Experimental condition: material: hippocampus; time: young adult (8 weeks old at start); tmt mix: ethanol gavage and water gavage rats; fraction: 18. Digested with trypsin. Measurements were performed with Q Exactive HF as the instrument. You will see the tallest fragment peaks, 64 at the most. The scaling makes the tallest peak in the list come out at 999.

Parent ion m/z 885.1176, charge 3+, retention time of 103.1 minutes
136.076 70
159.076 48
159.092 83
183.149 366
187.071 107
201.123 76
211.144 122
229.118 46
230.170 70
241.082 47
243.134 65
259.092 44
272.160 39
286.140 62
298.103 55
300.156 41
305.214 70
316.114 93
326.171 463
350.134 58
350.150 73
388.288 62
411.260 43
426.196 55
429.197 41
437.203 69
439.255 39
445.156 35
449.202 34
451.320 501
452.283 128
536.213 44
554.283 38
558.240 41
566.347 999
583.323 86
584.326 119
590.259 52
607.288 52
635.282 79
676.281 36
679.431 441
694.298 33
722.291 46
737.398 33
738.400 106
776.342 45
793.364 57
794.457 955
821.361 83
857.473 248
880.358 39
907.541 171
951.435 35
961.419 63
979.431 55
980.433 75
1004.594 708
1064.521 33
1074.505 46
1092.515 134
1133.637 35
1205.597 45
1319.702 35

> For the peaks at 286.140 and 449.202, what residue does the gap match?
Measured gap 163.062 versus residue mass 163.063: a match to tyrosine (Y).

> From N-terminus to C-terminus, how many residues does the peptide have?
20 residues in total.

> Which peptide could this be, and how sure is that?
VGEYWWSAILEGEEPIDIDK(+304.21)
Reliability: 99%

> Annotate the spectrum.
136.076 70 Imm-Y
159.076 48 internal SA
159.092 83 Imm-W
183.149 366 internal PI-CO
187.071 107 internal GE
201.123 76 internal ID-CO
211.144 122 internal PI
229.118 46 internal ID
230.170 70 unassigned
241.082 47 internal EE-H2O
243.134 65 internal LE
259.092 44 internal EE
272.160 39 internal SAI
286.140 62 b3
298.103 55 internal EGE-H2O
300.156 41 internal LEG
305.214 70 cleaved tag
316.114 93 internal EGE
326.171 463 internal PID
350.134 58 internal GEY
350.150 73 internal YW
388.288 62 unassigned
411.260 43 unassigned
426.196 55 unassigned
429.197 41 internal LEGE
437.203 69 unassigned
439.255 39 internal PIDI
445.156 35 internal EGEE
449.202 34 b4
451.320 501 y1
452.283 128 unassigned
536.213 44 internal GEYW
554.283 38 internal PIDID
558.240 41 unassigned
566.347 999 y2
583.323 86 unassigned
584.326 119 unassigned
590.259 52 unassigned
607.288 52 a5
635.282 79 b5
676.281 36 unassigned
679.431 441 y3
694.298 33 unassigned
722.291 46 unassigned
737.398 33 unassigned
738.400 106 unassigned
776.342 45 unassigned
793.364 57 a6
794.457 955 y4
821.361 83 b6
857.473 248 unassigned
880.358 39 unassigned
907.541 171 y5
951.435 35 a8
961.419 63 b8-H2O
979.431 55 b8
980.433 75 unassigned
1004.594 708 y6
1064.521 33 a9
1074.505 46 b9-H2O
1092.515 134 b9
1133.637 35 y7
1205.597 45 b10
1319.702 35 y9

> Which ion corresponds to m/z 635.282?
The peak at m/z 635.282 is assigned to b5, which represents the first 5 residues (VGEYW), charge 1+.

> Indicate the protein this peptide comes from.
NudC domain containing 3 (Nudcd3, A0A8I6A4I4), residues 270 to 289; it is shared, with other genes numbering 1.

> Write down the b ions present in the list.
b3, b4, b5, b6, b8, b9 and b10.